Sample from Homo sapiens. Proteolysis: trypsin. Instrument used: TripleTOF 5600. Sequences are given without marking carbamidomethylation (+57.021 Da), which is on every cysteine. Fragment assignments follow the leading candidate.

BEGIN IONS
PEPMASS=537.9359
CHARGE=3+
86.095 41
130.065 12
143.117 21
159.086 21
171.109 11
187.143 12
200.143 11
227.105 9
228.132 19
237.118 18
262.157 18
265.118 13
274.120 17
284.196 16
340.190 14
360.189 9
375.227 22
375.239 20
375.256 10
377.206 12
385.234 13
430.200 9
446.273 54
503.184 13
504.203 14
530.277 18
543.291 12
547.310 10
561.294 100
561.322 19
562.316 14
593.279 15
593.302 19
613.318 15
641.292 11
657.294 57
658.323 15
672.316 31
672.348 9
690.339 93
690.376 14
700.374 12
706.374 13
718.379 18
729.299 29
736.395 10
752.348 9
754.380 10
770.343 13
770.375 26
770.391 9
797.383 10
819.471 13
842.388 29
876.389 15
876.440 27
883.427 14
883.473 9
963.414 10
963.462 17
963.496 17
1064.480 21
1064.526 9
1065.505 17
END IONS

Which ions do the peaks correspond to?
86.095: immonium L/I; 143.117: a2; 284.196: b3; 375.239: y3; 430.200: y7-NH3++; 446.273: y4; 543.291: y5-H2O; 561.294: y5; 690.339: y6; 718.379: b7-H2O; 736.395: b7; 963.462: y8; 1064.480: y9

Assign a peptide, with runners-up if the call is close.
GLLTYTSWEDALSR, firm

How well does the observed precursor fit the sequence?
-5.1 ppm, based on a calculated m/z of 537.9386.